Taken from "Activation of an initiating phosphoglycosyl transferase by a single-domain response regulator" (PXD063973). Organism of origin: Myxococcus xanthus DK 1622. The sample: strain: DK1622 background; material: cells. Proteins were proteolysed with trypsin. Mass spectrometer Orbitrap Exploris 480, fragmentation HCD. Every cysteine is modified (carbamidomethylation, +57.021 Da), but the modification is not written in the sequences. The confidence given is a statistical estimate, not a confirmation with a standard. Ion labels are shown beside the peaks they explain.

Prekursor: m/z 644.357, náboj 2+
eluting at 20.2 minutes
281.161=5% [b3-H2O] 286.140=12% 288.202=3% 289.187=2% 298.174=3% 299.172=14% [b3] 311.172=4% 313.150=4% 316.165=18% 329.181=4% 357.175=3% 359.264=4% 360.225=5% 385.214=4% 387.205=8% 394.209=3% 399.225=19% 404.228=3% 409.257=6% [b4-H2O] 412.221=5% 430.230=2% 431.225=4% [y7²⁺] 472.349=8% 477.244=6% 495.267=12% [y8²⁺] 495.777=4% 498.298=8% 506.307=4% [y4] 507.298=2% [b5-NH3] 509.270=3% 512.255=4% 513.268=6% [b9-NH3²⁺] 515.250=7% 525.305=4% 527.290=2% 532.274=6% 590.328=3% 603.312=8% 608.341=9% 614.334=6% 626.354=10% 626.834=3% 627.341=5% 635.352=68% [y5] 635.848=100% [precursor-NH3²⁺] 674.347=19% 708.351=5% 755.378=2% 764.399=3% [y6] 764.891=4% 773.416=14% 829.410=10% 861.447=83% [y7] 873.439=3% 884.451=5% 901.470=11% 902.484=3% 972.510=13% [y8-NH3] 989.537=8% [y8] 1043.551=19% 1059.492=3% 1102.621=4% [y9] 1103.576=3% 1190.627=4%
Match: QGLKPEEFIAR 0.99
Elemental formula: C58H94N16O17
Theoretical neutral mass: 1286.6983 Da
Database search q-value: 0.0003
Organism: Myxococcus xanthus
Observed mass: 1286.699 Da
Residues whose order the peaks leave open: Q1-G2, F8-R11